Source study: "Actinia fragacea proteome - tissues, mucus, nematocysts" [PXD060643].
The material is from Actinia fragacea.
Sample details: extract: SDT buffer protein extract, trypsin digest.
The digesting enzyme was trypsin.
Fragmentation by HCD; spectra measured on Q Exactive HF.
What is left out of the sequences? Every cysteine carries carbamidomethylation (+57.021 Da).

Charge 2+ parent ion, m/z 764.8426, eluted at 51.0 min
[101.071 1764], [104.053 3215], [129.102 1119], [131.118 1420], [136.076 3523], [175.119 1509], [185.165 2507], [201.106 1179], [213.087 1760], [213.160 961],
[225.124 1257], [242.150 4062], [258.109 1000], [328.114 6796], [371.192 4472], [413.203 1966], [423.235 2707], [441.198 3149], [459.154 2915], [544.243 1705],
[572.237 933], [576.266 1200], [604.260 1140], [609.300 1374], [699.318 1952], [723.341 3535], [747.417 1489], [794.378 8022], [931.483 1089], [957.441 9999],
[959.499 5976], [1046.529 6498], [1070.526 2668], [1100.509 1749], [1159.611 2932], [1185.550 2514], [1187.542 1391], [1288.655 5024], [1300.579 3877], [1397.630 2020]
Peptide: MPDDLYANADFTR [0.99]
Molecular formula: C66H97N17O23S | Explained intensity: 58% | Backbone bonds with an ion: 10 of 12 | Cleavage: one end was not made by the enzyme | Order not fixed by the main ion series: A9-D10, F11-T12
Peak labels:
imm(M) 104.053
imm(Y) 136.076
y1 175.119
a2 201.106
internal-PD 213.087
internal-PDD 328.114
y3 423.235
internal-PDDL 441.198
b4 459.154
a5 544.243
b5 572.237
internal-PDDLY 604.260
y5 609.300
y12++ 699.318
y6 723.341
y7 794.378
y8 957.441
y9 1070.526
y10 1185.550
y11 1300.579
y12 1397.630